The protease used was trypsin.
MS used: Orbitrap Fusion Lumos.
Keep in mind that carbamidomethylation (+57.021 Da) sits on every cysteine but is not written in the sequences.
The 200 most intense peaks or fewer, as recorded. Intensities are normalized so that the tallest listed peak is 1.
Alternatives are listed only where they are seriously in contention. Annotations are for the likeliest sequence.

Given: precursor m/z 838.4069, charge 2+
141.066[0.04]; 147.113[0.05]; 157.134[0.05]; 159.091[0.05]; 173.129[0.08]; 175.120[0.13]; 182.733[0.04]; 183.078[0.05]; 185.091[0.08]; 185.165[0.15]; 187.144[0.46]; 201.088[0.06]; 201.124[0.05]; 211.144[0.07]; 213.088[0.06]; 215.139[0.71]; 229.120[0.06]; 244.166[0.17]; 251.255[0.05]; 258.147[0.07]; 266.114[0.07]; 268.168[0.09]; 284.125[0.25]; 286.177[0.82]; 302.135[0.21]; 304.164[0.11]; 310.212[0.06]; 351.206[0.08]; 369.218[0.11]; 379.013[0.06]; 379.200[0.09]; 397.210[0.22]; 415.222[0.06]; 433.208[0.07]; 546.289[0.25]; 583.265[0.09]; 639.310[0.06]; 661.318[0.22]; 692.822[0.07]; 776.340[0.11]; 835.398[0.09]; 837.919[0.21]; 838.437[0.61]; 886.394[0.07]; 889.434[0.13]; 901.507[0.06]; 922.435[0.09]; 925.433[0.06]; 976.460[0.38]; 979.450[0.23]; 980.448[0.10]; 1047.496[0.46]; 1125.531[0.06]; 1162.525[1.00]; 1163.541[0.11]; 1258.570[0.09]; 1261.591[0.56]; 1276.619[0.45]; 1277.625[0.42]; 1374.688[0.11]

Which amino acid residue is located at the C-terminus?
It is arginine (R).

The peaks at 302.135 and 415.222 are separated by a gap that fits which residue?
Peak-to-peak difference 113.087; matches leucine or isoleucine (L/I), residue mass 113.084.

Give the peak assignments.
y1 175.12; y2 304.16; y3 433.21; y4 546.29; y5 661.32; y6 776.34; y7 889.43; y8 976.46; y9 1047.50; y10 1162.53; y11 1261.59; y12 1374.69; b2 201.09; b3 302.14; b4 415.22; b2-18 183.08; b3-18 284.13; b4-18 397.21; internal SL-28 173.13; internal TL-28 187.14; internal SL 201.12; internal TL 215.14; internal LD 229.12; internal ATL-18 268.17; internal ATL 286.18

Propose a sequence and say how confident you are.
  EATLVDASLDDIEER (99%)

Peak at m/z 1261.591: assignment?
The peak at m/z 1261.591 comes from y11, that is, the last 11 residues (VDASLDDIEER), charge 1+.

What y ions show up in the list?
y1, y2, y3, y4, y5, y6, y7, y8, y9, y10, y11 and y12.

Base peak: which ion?
You are looking at y10 at m/z 1162.525, which corresponds to the last 10 residues (DASLDDIEER), charge 1+.

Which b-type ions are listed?
b2, b3 and b4.